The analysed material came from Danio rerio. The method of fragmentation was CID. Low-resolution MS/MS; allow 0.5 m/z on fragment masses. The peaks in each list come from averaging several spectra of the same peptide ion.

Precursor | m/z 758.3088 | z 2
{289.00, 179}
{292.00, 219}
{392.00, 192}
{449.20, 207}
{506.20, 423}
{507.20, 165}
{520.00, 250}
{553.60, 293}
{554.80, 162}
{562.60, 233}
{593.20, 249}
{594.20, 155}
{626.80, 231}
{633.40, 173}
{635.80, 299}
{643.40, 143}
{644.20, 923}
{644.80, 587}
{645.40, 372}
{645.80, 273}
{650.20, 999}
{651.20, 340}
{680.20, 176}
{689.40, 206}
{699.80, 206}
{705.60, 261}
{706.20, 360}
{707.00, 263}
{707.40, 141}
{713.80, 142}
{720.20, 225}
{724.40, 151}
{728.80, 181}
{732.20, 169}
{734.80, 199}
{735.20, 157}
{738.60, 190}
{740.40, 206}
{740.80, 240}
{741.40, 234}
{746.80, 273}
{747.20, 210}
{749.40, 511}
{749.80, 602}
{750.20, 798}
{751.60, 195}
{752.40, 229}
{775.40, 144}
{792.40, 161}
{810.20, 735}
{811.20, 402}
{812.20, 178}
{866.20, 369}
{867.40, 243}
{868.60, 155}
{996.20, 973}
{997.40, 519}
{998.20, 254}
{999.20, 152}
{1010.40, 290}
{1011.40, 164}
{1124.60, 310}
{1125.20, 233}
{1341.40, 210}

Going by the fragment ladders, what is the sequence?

The neutral mass is 1514.603 Da for the 2+ precursor at m/z 758.3088.

We read the y series from the C-terminus, starting from water plus a proton (19.018):
y2 289.00: +269.98 = a gap that fits N + R (order open)
y 449.20: +160.20 = a gap that fits C + G (order open)
y 506.20: +57.00 = G
y 593.20: +87.00 = S
y 650.20: +57.00 = G
y 810.20: +160.00 = a gap that fits C + G (order open)
y 996.20: +186.00 = W
y 1124.60: +128.40 = K/Q
Mass difference, last y ion to MH+: 391.01 = a stretch that the mass alone does not identify

In the b series, reading runs from the N-terminus and begins at a proton (1.007):
b 392.00: +390.99 = a stretch that the mass alone does not identify
b 520.00: +128.00 = K/Q
b 706.20: +186.20 = W
b 866.20: +160.00 = a gap that fits C + G (order open)
b 1010.40: +144.20 = a gap that fits G + S (order open)
b 1341.40: +331.00 = a stretch that the mass alone does not identify
From the final b ion to the whole peptide (MH+ minus water): 156.20 = R

Across the two ladders, b 1341.40 to the complement of y 289.00: 113.78 = N

What the steps support is [390.99 Da](K/Q)W[160.00 Da]GSG[160.20 Da]NR; they leave the rest open.

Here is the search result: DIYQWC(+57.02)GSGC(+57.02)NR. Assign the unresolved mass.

390.99: DIY, 391.174 by calculation
160.00: C(+57.02), 160.031 by calculation
160.20: C(+57.02), 160.031 by calculation
Calculated mass 1514.603 Da; observed 1514.603 Da.

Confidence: near certain
Fragment annotation:
ion	m/z
y2	289.00
b3	392.00
y3	449.20
y4	506.20
y4 M+1	507.20
b4	520.00
y9++	562.60
y5	593.20
y10++	644.20
y6	650.20
y6 M+1	651.20
b5-NH3	689.40
b5	706.20
precursor-H2O++	749.40
precursor-NH3++	750.20
y7	810.20
y7 M+1	811.20
b6	866.20
y8	996.20
b8	1010.40
b8 M+1	1011.40
y9	1124.60
b11	1341.40